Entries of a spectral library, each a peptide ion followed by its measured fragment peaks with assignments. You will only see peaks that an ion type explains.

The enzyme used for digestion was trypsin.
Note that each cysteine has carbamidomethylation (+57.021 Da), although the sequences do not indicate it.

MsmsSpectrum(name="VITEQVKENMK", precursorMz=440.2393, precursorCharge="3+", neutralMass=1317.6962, mz=np.array([185.165, 553.778, 129.102, 147.113, 610.320, 203.103, 430.223, 231.097, 649.333, 130.087, 101.071, 359.155, 429.729, 876.456, 748.400, 213.160, 197.129, 187.143, 228.134, 521.239, 102.055, 503.250, 859.428, 731.373, 215.139]), int=np.array([100, 84, 68, 39, 25, 23, 22, 20, 20, 19, 19, 16, 16, 15, 15, 14, 14, 13, 12, 11, 10, 10, 10, 10, 9]), ion=["a2", "y9^2+", "y1-H2O", "y1", "y10^2+", "int TE-CO", "y7-NH3^2+", "int TE", "y5", "y1-NH3", "immonium Q", "int TEQ", "y7-H2O^2+", "y7", "y6", "b2", "int IT-H2O", "int IT-CO", "int QV", "y4", "immonium E", "y8^2+", "y7-NH3", "y6-NH3", "int IT"])
Confidence: 0.99

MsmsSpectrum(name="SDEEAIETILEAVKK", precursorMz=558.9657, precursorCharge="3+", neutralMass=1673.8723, mz=np.array([203.067, 175.072, 687.443, 1030.615, 901.573, 129.102, 157.134, 574.357, 800.532, 147.113, 275.208, 607.872, 330.130, 215.139, 445.313, 259.092, 243.134, 245.077, 515.812, 1143.698, 201.087, 672.394, 506.806, 572.353, 185.129, 241.082, 332.108, 314.170, 737.417, 736.915, 217.082, 312.119, 231.098]), int=np.array([100, 75, 74, 73, 59, 53, 38, 37, 31, 28, 27, 26, 26, 26, 25, 24, 22, 20, 20, 19, 19, 19, 19, 18, 18, 18, 18, 17, 17, 16, 16, 15, 15]), ion=["b2", "a2", "y6", "y9", "y8", "y1-H2O", "int AI-CO", "y5", "y7", "y1", "y2", "y11^2+", "int EEA", "int TI", "y4", "int EE", "int IE", "int DE", "y9^2+", "y10", "int EA", "y12^2+", "y9-H2O^2+", "y10^2+", "int AI", "int EE-H2O", "b3", "int EAI", "y13^2+ 13C", "y13^2+", "int DE-CO", "int EEA-H2O", "int ET"])
Confidence: 0.99

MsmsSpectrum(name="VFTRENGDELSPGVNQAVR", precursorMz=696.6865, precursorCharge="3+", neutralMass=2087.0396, mz=np.array([840.468, 420.737, 1048.470, 743.415, 927.501, 1248.583, 587.326, 919.422, 175.119, 1161.554, 524.739, 1220.589, 464.253, 1230.577, 219.149, 1231.561, 686.399, 155.081, 624.791, 201.123, 173.128, 473.282, 247.143, 1020.471, 515.731, 185.091, 214.118, 1031.449, 1133.554]), int=np.array([100, 72, 53, 25, 25, 23, 17, 17, 15, 13, 11, 9, 8, 8, 8, 8, 7, 6, 5, 5, 4, 4, 4, 4, 4, 4, 4, 4, 4]), ion=["y8", "y8^2+", "b9", "y7", "y9", "b11", "y5", "b8", "y1", "b10", "b9^2+", "a11", "y9^2+", "b11-H2O", "a2", "b11-NH3", "y6", "int PG", "b11^2+", "int LS", "int LS-CO", "y4", "b2", "a9", "b9-H2O^2+", "int SP", "int VN", "b9-NH3", "a10"])
Confidence: 0.99

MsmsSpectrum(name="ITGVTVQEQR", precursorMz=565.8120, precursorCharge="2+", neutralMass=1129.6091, mz=np.array([86.097, 187.144, 760.394, 916.485, 215.139, 175.118, 254.150, 560.278, 1017.530, 659.348, 173.128, 201.123, 303.177, 272.159, 197.128, 183.112, 258.144, 102.055, 432.218]), int=np.array([100, 74, 66, 62, 55, 32, 26, 22, 20, 17, 14, 14, 12, 11, 10, 9, 9, 9, 7]), ion=["immonium L/I", "a2", "y6", "y8", "b2", "y1", "b3-H2O", "y4", "y9", "y5", "int VT-CO", "int VT", "y2", "b3", "b2-H2O", "int VT-H2O", "int TGV", "immonium E", "y3"])
Confidence: 0.99